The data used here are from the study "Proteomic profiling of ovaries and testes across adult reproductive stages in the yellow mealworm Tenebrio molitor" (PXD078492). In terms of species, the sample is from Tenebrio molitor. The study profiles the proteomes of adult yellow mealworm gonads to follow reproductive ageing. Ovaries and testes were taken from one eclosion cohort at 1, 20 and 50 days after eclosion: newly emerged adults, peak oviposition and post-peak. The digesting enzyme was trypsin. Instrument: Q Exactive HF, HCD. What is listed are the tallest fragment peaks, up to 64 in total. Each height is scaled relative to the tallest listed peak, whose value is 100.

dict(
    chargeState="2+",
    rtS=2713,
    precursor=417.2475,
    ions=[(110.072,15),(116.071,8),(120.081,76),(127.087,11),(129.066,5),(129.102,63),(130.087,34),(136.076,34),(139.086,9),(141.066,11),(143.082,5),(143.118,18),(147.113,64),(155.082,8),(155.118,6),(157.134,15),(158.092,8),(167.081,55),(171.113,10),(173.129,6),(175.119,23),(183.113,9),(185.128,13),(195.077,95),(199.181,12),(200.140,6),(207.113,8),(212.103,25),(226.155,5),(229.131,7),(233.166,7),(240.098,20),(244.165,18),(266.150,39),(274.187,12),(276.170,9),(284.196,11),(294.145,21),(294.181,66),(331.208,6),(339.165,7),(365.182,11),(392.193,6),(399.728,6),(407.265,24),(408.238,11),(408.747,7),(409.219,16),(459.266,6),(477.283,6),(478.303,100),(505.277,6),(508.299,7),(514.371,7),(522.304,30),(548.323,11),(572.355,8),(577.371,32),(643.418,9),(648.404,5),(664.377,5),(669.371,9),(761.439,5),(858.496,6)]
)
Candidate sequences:
1. [Carbamidomethyl]-QAVALFK, 0.50
2. other, 0.50
Peak labels:
m/z 478.30: y4
m/z 120.08: Imm-F
m/z 294.18: y2
m/z 147.11: y1
m/z 129.10: y1-H2O
m/z 130.09: y1-NH3
m/z 577.37: y5
m/z 522.30: b5-H2O
m/z 407.27: y3
m/z 240.10: b2-NH3
m/z 143.12: AV-CO internal
m/z 409.22: b4-H2O
m/z 157.13: AL-CO internal
m/z 185.13: AL internal
m/z 408.24: precursor-H2O^2
m/z 284.20: VAL internal
m/z 171.11: AV internal
m/z 276.17: y2-H2O
m/z 669.37: b6-H2O
m/z 158.09: a1
m/z 339.17: b3-NH3
m/z 229.13: a2
m/z 648.40: y6